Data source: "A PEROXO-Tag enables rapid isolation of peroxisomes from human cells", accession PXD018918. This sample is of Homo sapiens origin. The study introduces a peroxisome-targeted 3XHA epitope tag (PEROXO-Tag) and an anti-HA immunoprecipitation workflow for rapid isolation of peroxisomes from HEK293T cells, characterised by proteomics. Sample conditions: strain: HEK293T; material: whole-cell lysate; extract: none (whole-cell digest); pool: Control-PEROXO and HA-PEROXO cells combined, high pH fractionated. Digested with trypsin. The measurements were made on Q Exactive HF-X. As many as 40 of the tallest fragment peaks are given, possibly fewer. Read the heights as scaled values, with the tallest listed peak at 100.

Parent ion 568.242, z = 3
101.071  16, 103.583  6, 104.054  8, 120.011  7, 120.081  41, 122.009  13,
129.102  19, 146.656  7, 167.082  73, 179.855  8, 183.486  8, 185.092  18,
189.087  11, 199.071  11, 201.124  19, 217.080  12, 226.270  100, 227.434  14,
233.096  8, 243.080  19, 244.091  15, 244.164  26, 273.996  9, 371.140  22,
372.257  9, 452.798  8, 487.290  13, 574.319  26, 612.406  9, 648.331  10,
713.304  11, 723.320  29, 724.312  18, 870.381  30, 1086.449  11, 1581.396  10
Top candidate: EMQDLSEFC[Methylthio]SDKPK
Posterior probability: 99%
Chemical formula: C70H111N17O26S3
Calculated monoisotopic mass: 1701.7048 Da
Cleavages seen: 7 of 13
Protein's organism: Homo sapiens
Residues the ladder does not order: E1-L5, S6-E7, P13-K14
Peaks accounted for:
m/z 101.071: imm(Q)
m/z 104.054: imm(M)
m/z 120.081: imm(F)
m/z 129.102: y1-H2O
m/z 233.096: a2
m/z 243.080: b2-H2O
m/z 244.164: y2
m/z 371.140: b3-H2O
m/z 372.257: y3
m/z 487.290: y4
m/z 574.319: y5
m/z 713.304: y12-NH3(2+)
m/z 723.320: y6
m/z 870.381: y7
m/z 1086.449: y9